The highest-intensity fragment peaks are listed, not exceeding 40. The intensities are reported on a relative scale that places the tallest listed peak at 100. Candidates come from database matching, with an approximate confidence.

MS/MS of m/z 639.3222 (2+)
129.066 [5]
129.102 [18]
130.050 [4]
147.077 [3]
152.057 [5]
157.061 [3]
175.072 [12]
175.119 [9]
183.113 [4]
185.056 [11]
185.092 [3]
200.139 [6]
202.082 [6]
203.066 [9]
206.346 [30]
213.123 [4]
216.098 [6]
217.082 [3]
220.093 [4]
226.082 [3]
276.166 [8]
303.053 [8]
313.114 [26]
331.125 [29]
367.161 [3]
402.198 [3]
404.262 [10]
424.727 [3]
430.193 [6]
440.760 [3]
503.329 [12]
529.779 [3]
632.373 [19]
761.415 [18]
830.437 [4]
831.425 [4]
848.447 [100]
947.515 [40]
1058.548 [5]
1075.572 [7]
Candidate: DSQVSEEVKTR, 0.99
Modified residues: none
Chemical formula: C51H88N16O22
Intensity explained: 75%
Backbone bonds with an ion: 9 of 10
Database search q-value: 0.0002
From protein: Secretogranin-1 (CHGB, P05060)
Protein positions: 145-155
Taxon: Homo sapiens
Specificity: one end was not made by the enzyme
Fragment ions: [(175.119, "y1"), (276.166, "y2"), (404.262, "y3"), (503.329, "y4"), (632.373, "y5"), (761.415, "y6"), (848.447, "y7"), (424.727, "y7++"), (947.515, "y8"), (1075.572, "y9"), (203.066, "b2"), (331.125, "b3"), (430.193, "b4"), (830.437, "y7-H2O"), (831.425, "y7-NH3"), (1058.548, "y9-NH3"), (529.779, "y9-NH3++"), (185.056, "b2-H2O"), (313.114, "b3-H2O"), (175.072, "a2"), (402.198, "a4"), (216.098, "internal-SQ"), (217.082, "internal-SE")]

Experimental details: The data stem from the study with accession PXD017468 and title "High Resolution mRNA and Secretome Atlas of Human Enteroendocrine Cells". In terms of species, the sample is from Homo sapiens. Human gut organoids were induced to form enteroendocrine cells by transient NEUROG3 expression to map the hormones and peptides these cells secrete. Conditioned media from forskolin-stimulated organoids were split by a 10 kDa filter, and the endogenous peptide filtrate was analysed by LC-MS. Ileal enteroendocrine organoid secretomes are compared with control organoids in triplicate. The digesting enzyme was trypsin. The measurements used Q Exactive HF as the mass spectrometer and HCD for fragmentation.